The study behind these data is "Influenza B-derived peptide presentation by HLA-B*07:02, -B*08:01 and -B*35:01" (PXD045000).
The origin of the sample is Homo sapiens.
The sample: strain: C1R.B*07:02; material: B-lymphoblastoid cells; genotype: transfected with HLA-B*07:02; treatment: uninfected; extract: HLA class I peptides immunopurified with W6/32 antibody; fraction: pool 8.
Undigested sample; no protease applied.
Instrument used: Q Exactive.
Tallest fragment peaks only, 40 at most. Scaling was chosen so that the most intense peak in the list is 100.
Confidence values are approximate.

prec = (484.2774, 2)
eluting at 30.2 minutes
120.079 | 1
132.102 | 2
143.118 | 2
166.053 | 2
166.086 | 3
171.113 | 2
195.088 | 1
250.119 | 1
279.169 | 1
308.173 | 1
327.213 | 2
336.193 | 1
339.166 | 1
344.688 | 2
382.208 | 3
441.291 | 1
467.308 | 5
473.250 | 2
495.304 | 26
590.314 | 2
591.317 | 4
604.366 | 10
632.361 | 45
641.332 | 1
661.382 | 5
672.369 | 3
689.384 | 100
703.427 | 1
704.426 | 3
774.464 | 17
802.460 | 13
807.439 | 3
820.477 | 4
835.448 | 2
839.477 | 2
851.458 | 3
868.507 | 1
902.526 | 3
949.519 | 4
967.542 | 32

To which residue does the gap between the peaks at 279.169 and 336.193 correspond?
A gap of 57.024 fits glycine (G), residue mass 57.021.

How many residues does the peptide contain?
Number of residues: 9.

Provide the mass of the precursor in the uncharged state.
Evaluating 2 × (m/z − 1.00728) gives 966.540 Da.

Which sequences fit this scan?
RVAPAHGLF
Conf.: 0.99

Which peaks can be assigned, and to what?
166.086 is y1; 279.169 is y2; 336.193 is y3; 473.250 is y4; 641.332 is y6; 327.213 is b3; 495.304 is b5; 632.361 is b6; 689.384 is b7; 802.460 is b8; 308.173 is b6-NH3++; 467.308 is a5; 604.366 is a6; 967.542 is prec; 143.118 is internal VA-CO; 171.113 is internal VA; 195.088 is internal HG; 120.079 is immonium F

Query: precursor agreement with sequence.
The theoretical value, m/z 484.2772, yields a relative error of +0.3 ppm.